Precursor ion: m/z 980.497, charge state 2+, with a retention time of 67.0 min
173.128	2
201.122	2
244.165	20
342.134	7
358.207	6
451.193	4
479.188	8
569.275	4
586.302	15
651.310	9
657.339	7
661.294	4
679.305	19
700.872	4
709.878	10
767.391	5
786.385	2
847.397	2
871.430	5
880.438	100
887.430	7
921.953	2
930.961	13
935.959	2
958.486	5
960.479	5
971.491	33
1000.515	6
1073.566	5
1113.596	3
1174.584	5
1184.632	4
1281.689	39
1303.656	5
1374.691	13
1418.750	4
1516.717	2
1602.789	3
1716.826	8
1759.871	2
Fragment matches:
244.165 → y(2) +PK
358.207 → y(3) +N
586.302 → y(5) +PM
657.339 → y(6) +A
786.385 → y(7) +E
887.430 → y(8) +T
1000.515 → y(9) +L
1113.596 → y(10) +L
1184.632 → y(11) +A
1281.689 → y(12) +P
1418.750 → y(13) +H
709.878 → y(13)^2+
767.391 → y(14)^2+ +D
1759.871 → y(16) +PE
880.438 → y(16)^2+
930.961 → y(17)^2+ +T
201.122 → b(2) +VT
679.305 → b(6)
847.397 → b(8) +PA
960.479 → b(9) +L
1073.566 → b(10) +L
1303.656 → b(12) +TE
1374.691 → b(13) +A
1602.789 → b(15) +PM
1716.826 → b(16) +N
569.275 → y(5)-NH3
700.872 → y(13)-H2O^2+
871.430 → y(16)-H2O^2+
921.953 → y(17)-H2O^2+
661.294 → b(6)-H2O
173.128 → a(2)
651.310 → a(6)
971.491 → precursor-H2O^2+
479.188 → PEDH internal
Interpretation: VTPEDHPALLTEAPMNPK
ID confidence: 0.80
Other candidates: ISPEDHPALLTEAPMNPK [0.20]
More than one peptide fits the precursor and some of the fragments.

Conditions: Digested with trypsin. Measured on LTQ Orbitrap Elite.